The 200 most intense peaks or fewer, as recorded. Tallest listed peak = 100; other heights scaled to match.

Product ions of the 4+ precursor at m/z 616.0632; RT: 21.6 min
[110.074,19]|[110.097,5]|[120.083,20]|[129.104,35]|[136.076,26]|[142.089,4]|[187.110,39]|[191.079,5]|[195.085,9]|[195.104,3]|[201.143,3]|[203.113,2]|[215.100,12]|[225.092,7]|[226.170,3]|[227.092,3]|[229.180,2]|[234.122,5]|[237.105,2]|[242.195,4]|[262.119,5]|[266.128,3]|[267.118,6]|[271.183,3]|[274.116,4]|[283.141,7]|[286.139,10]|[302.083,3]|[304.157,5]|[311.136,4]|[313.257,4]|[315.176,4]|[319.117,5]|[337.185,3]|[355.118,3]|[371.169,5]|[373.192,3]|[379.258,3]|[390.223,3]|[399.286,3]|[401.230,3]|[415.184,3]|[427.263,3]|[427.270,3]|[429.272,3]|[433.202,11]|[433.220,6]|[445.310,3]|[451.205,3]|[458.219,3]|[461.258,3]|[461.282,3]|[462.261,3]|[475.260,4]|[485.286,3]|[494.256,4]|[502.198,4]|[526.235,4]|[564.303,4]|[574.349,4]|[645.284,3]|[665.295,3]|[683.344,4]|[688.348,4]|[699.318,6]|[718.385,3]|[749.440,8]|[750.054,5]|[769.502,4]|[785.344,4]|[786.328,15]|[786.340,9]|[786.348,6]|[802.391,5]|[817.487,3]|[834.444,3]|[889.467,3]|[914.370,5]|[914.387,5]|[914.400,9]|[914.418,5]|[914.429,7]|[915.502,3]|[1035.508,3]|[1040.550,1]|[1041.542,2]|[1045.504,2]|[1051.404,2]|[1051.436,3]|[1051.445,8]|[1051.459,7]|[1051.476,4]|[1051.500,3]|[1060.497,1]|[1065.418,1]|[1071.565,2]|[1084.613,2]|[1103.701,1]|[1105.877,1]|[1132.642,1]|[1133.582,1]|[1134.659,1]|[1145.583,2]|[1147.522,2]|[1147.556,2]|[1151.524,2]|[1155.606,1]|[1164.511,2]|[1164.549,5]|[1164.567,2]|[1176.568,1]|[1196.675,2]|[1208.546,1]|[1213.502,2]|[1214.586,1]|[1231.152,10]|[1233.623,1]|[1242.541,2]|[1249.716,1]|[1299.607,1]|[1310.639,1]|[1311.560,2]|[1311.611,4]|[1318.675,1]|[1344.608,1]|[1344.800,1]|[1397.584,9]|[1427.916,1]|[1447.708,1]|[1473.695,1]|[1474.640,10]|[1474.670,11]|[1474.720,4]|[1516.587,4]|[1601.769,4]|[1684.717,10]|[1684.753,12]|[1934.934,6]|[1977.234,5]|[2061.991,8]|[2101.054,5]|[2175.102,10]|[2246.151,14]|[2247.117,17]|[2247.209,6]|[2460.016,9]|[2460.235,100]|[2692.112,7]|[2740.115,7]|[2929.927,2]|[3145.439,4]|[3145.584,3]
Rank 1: DVALKNFAKYFLHQSHEERE 99%
PTMs: none; Calculated mass: 2460.2186 Da; Share of listed intensity explained: 29%; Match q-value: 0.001; Species: Homo sapiens; Observed mass: 2460.224 Da
Peak annotations:
  187.110 a2+
  136.076 immonium Y
  120.083 immonium F
  110.074 immonium H
  2247.117 y18+
  215.100 b2+
  433.202 y3+
  1474.670 y11+
  286.139 b3+
  914.400 y7+
  786.340 y6+
  1051.459 y8+
  1934.934 y15+
  433.220 b11+++
  699.318 y5+
  304.157 y2+
  1164.549 y9+
  1311.611 y10+
  688.348 y16+++
  526.235 y8++
  427.270 ALKN internal
  485.286 b9-H2O++
  415.184 y3-H2O+
  461.258 KNFA internal
  1164.567 y19-H2O++
  1147.522 y9-NH3+
  1132.642 b10-H2O+
  1133.582 b10-NH3+

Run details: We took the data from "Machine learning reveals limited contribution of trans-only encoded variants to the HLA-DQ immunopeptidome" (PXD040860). Sample from Homo sapiens. Experimental condition: run type: fraction series; strain: IHW09072; material: HLA-homozygous B lymphoblastoid cells; medium: RPMI with 15% fetal bovine serum and sodium pyruvate; extract: HLA-DQ-bound peptides (SPVL3 antibody affinity eluate); fraction: RP-HPLC fraction 24. Protease treatment was omitted before the peptides were measured. These spectra were measured on TripleTOF 5600.